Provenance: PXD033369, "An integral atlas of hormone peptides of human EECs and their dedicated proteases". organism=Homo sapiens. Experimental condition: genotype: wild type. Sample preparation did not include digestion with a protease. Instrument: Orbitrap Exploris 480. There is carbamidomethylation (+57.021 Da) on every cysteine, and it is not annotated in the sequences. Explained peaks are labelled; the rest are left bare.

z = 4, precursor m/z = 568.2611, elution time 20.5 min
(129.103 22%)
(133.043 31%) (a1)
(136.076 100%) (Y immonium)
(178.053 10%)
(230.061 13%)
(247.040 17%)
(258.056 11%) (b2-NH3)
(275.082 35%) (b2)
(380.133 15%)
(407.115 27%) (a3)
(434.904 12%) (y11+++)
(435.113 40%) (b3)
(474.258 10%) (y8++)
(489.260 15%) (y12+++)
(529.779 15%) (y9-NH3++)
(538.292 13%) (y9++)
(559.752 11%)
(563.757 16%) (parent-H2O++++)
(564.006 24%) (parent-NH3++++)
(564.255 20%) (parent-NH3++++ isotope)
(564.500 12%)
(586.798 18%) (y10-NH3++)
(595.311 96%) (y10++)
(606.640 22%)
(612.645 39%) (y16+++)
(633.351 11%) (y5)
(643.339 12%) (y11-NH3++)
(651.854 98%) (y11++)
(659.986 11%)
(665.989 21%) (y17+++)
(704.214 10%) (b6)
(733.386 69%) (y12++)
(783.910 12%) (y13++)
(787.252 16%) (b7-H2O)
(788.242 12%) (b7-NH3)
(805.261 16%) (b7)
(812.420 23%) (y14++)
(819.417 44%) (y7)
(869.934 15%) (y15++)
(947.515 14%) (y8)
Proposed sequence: CNCPDGTYLNQKGECVRKA, 99%
Modifications: only the fixed ones | Molecular formula: C91H148N30O32S3 | Calculated mass: 2269.0038 Da | Error: +5.1 ppm | Explained intensity: 87% | Cleavages seen: 12 of 18 | From protein: Mucin-6 (MUC6, Q6W4X9) | Residues: 701-719 | Taxon: Homo sapiens | Precursor neutral mass: 2269.015 Da